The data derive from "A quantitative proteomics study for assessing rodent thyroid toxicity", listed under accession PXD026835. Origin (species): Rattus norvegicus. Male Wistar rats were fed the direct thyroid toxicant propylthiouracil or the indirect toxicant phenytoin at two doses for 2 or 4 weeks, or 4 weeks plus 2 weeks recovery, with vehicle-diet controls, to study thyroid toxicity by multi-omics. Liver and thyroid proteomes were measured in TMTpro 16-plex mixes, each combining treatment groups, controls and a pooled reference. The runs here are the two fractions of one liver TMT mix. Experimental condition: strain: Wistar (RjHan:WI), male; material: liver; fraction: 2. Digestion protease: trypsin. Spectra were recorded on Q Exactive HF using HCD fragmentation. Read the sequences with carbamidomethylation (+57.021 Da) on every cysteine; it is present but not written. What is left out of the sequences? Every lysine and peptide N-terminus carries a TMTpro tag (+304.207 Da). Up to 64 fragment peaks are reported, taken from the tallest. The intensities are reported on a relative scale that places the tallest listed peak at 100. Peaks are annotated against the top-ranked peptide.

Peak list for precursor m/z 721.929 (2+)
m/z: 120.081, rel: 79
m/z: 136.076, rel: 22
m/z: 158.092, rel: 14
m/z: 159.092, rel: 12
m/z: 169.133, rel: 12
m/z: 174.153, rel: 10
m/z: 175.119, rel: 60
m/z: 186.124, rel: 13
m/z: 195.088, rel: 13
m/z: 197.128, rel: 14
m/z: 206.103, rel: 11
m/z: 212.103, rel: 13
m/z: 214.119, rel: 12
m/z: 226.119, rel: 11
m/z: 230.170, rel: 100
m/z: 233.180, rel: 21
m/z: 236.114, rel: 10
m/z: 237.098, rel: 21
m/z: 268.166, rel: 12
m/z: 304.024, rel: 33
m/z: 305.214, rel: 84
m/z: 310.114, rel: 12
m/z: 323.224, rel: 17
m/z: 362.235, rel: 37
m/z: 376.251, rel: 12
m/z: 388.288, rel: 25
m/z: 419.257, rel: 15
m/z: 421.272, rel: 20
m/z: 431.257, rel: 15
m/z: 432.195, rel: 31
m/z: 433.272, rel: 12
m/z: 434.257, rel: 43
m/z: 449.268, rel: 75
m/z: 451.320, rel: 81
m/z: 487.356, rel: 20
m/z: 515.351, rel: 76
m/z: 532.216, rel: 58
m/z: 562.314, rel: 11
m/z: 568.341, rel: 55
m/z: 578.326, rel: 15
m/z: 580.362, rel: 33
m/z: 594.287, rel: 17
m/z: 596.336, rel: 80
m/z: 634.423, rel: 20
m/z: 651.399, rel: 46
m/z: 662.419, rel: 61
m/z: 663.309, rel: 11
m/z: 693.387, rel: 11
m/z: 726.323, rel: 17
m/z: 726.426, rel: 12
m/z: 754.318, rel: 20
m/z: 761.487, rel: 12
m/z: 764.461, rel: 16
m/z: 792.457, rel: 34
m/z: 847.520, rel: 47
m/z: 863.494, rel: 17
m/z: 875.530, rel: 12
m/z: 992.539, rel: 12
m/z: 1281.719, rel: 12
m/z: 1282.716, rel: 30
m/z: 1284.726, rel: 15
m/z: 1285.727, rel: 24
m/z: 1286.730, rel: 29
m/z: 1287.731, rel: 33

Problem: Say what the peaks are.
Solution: [(305.214, "intact tag"), (451.320, "y1"), (596.336, "b3"), (120.081, "immonium F"), (449.268, "b2"), (568.341, "a3"), (847.520, "y5"), (651.399, "y3"), (362.235, "b1"), (792.457, "b5"), (580.362, "y2"), (421.272, "a2"), (863.494, "b6"), (764.461, "a5"), (431.257, "b2-18"), (578.326, "b3-18"), (992.539, "b7"), (268.166, "internal PVA"), (693.387, "b4")]

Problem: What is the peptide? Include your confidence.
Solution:
  GSFPVAEK (99%)

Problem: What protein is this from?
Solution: Cytochrome P450 2C6 (Cyp2c6, P05178), residues 98 to 105; number of other genes with the same peptide: 2.